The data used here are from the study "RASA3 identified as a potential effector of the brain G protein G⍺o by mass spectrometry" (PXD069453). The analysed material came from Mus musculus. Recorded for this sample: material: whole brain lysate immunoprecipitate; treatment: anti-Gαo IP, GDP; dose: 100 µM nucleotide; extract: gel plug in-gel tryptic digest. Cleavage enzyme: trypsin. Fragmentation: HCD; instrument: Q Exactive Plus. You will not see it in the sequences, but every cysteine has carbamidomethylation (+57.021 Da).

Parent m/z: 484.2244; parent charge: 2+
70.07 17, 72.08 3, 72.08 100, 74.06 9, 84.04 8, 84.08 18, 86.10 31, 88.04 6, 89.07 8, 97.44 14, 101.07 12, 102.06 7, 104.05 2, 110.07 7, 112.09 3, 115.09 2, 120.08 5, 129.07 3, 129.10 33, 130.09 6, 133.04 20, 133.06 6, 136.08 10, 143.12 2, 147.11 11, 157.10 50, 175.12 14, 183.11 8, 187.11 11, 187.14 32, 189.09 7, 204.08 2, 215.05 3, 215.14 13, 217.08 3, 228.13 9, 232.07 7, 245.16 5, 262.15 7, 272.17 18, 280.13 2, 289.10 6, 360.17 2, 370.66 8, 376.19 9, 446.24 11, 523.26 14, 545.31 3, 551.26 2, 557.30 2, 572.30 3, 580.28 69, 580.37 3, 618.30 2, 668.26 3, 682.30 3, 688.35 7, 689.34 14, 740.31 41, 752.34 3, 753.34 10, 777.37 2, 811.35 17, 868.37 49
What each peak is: y1 (175.12); y2 (262.15); y3 (376.19); y4 (523.26); y5 (580.28); y6 (740.31); y6²⁺ (370.66); y7 (811.35); y8 (868.37); b2 (157.10); b3 (228.13); a2 (129.10); int(GA-CO) (101.07); int(GA) (129.07); int(AC-CO) (204.08); int(AC) (232.07); int(GAC) (289.10); immonium V (72.08); immonium R-NH3 (112.09); immonium F (120.08); immonium C(cam) (133.04)
Best match: VGACGFNSR (very strong)
Elemental formula: C39H62N14O13S | Calculated mass: 966.4341 Da | Intensity explained: 59% | Bonds covered: 8 of 8 | Order taken from the database: none